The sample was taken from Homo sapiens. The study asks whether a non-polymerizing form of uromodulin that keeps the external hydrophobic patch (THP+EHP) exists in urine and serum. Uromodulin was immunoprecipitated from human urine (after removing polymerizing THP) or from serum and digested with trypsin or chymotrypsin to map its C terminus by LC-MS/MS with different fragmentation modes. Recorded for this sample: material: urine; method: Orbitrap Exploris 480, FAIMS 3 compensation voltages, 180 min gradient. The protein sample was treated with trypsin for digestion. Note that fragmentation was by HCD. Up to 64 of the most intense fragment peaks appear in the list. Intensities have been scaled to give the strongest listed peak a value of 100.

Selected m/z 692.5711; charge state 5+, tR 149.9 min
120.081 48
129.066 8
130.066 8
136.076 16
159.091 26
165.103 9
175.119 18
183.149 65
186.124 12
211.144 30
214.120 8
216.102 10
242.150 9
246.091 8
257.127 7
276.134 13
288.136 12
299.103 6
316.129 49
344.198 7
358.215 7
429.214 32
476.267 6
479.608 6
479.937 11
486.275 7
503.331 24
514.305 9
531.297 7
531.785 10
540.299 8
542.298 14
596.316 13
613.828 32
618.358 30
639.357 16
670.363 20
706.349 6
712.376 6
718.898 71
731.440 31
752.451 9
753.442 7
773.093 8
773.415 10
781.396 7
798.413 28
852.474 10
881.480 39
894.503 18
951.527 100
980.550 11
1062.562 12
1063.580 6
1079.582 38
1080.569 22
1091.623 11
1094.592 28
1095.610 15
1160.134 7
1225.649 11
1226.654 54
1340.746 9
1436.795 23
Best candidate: WELLQQMNVGTRPINLEPIFQGYIDSLKR
Chance of being right: 99%
Precursor mass error: +0.3 ppm
Taxon: Homo sapiens
Residues the ladder does not order: W1-E2, M7-V9, G10-E17, P18-I19, S26-K28
Marked peaks: 120.081: F immonium; 136.076: Y immonium; 159.091: W immonium; 175.119: y1; 183.149: internal-PI-CO; 186.124: internal-NV-CO; 211.144: internal-PI; 214.120: internal-NV; 242.150: internal-LQ; 246.091: internal-MN; 257.127: internal-QQ; 276.134: internal-FQ; 288.136: a2; 316.129: b2; 358.215: internal-PIF; 429.214: b3; 476.267: y8++; 479.608: y12+++; 486.275: internal-PIFQ; 503.331: y4; 514.305: a4; 531.297: y9-H2O++; 531.785: y9-NH3++; 540.299: y9++; 542.298: b4; 613.828: y10++; 618.358: y5; 670.363: b5; 718.898: y12++; 731.440: y6; 773.093: y20+++; 781.396: b6-NH3; 798.413: b6; 894.503: y7; 951.527: y8; 1062.562: y9-NH3; 1079.582: y9; 1226.654: y10; 1436.795: y12